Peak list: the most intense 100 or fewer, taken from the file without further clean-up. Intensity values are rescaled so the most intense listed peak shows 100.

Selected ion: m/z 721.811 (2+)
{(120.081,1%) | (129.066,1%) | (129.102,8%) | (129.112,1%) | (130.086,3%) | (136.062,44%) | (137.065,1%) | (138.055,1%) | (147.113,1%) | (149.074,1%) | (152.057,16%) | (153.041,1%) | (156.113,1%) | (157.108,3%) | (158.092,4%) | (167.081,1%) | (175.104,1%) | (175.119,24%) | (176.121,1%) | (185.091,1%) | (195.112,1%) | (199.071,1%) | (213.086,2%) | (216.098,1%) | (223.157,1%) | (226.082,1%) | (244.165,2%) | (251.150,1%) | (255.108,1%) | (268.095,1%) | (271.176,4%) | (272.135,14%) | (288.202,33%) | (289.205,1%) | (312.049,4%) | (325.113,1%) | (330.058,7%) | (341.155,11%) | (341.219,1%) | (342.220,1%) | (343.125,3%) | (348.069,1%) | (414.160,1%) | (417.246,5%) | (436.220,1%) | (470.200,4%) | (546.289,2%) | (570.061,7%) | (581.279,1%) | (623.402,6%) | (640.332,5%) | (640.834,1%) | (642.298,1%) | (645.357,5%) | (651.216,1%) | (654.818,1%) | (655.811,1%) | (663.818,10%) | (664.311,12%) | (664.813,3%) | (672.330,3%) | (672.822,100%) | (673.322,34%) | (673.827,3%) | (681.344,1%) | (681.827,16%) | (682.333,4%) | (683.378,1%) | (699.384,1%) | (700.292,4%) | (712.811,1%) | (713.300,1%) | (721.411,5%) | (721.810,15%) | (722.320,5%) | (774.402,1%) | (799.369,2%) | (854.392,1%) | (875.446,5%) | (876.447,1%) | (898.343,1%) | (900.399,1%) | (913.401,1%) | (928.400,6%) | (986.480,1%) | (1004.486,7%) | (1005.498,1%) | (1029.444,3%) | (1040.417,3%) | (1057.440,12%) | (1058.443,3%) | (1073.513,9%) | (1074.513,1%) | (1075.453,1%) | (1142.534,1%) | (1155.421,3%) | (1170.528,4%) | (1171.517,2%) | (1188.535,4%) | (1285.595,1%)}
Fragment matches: y(1) +R (175.119) | y(2) +L (288.202) | y(3) +E (417.246) | y(4) +E (546.289) | y(5) +V (645.357) | y(6) +E (774.402) | y(7) +T (875.446) | y(8) +E (1004.486) | b(2) +RD (272.135) | b(9) (1155.421) | y(1)-H2O (157.108) | y(1)-NH3 (158.092) | y(2)-NH3 (271.176) | y(8)-H2O (986.480) | y(9)-H3PO4 (1073.513) | y(10)-H3PO4 (1188.535) | b(2)-NH3 (255.108) | b(3)-H3PO4 (341.155) | b(4)-H3PO4 (470.200) | b(5)-H2O (651.216) | b(6)-H3PO4 (700.292) | b(8)-H3PO4 (928.400) | b(9)-H3PO4 (1057.440) | b(10)-H3PO4 (1170.528) | a(1) (129.112) | parent-H3PO4^2 (672.822) | parent-H2O^2 (712.811) | parent-NH3^2 (713.300) | parent^2 (721.810) | y(1) M+1 (176.121) | y(2) M+1 (289.205) | parent-H3PO4^2 M+1 (673.322) | parent-H3PO4^2 M+2 (673.827) | y(7) M+1 (876.447) | b(9)-H3PO4 M+1 (1058.443) | y(9)-H3PO4 M+1 (1074.513)
Assignment: RDS[Phospho]ETEVEELR
Assignment confidence: 0.99
Modifications: phosphorylation on S3 | Bond coverage: 9 of 10 | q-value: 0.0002 | Taxon: Mus musculus | Stretches of unproven order: R1-D2

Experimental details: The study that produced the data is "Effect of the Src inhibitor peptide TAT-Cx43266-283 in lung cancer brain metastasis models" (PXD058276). Source organism: Mus musculus. The study tests whether the Src inhibitor peptide TAT-Cx43266-283 acts against lung cancer brain metastasis, using cancer stem cells from the murine LLC lung cancer line in vitro and as intracranial implants in immunocompetent mice. Phosphoproteomics of cells or brain tumour tissue was used to find signalling pathways changed by the peptide. Lysis in 8 M urea/HEPES with phosphatase inhibitors, reduction with DTT, alkylation with iodoacetamide, immobilized trypsin digestion, AssayMAP Bravo desalting and TiO2 phosphopeptide enrichment; LC-MS/MS on a Q Exactive. Recorded for this sample: extract: phosphopeptides (titanium dioxide enrichment). Digestion enzyme: trypsin. MS/MS acquired on Q Exactive.